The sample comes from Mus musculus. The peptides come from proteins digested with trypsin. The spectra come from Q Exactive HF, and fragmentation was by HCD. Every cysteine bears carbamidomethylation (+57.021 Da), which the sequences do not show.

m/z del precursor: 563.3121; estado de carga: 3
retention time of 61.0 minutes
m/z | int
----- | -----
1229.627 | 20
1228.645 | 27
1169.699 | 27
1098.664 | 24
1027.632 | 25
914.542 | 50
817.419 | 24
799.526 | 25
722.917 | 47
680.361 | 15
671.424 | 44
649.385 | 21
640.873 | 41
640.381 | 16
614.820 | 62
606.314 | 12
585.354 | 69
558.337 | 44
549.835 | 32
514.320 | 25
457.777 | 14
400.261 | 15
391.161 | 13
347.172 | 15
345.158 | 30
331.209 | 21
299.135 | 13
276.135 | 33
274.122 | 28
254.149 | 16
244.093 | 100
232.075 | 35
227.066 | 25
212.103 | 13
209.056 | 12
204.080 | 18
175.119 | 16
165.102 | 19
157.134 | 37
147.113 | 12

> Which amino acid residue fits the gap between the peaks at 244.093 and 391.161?
The spacing of 147.068 matches phenylalanine (F), whose residue mass is 147.068.

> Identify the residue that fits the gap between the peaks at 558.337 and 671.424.
A difference of 113.087 is observed; it matches leucine or isoleucine (L/I), residue mass 113.084.

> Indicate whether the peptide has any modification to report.
Modifications to report: none.

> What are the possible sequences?
DQFQAALDKINIGVR (0.90)

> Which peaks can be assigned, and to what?
175.119 y(1)
227.066 b(2)-NH3
244.093 b(2)
276.135 internal-QF
331.209 y(3)
347.172 internal-FQA
391.161 b(3)
400.261 y(7)++
457.777 y(8)++
514.320 y(9)++
549.835 y(10)++
558.337 y(5)
585.354 y(11)++
640.381 y(12)-H2O++
640.873 y(12)-NH3++
649.385 y(12)++
671.424 y(6)
722.917 y(13)++
914.542 y(8)
1027.632 y(9)
1098.664 y(10)
1169.699 y(11)

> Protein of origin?
Complement C4-A (C4a, A0AAQ4VMX2), residues 315 to 329 (shared; other genes: 7).

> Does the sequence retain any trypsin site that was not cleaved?
No cut occurred after K9, so the count is 1.